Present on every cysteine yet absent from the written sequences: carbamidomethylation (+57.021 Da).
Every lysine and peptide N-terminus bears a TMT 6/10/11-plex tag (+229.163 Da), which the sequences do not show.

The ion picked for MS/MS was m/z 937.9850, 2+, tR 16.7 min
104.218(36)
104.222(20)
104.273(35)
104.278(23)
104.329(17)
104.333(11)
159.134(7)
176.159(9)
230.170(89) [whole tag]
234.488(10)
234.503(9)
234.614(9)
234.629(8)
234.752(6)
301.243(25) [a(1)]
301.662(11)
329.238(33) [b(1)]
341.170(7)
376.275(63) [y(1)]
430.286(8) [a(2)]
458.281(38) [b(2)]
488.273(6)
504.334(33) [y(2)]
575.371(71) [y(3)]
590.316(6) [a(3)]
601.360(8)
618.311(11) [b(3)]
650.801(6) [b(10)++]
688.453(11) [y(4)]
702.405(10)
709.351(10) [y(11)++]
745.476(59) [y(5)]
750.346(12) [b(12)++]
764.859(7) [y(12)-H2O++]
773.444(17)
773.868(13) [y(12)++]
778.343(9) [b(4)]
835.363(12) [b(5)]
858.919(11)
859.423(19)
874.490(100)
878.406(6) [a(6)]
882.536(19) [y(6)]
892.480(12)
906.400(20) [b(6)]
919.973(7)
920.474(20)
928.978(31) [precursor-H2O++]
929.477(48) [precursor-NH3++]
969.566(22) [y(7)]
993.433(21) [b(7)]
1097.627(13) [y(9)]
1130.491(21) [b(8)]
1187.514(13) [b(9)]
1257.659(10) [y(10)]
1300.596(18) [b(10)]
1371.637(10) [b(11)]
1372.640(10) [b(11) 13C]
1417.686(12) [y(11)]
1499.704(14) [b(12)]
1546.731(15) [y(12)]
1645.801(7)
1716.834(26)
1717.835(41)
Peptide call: VECCGASHGIAQK - 99%
Elemental formula: C72[13C]8H133N21[15N]2O24S2; Monoisotopic mass: 1873.9544 Da; Precursor error: +0.5 ppm; Share of listed intensity explained: 62%; Measured neutral mass: 1873.955 Da

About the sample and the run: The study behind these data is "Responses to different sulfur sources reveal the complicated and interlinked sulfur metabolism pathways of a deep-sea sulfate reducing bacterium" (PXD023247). The material is from Oceanidesulfovibrio marinus. Recorded for this sample: run type: fraction series; strain: CS1; material: cells. The digest was prepared with trypsin. The fragmentation method was HCD, and the measurements were made on Q Exactive Plus.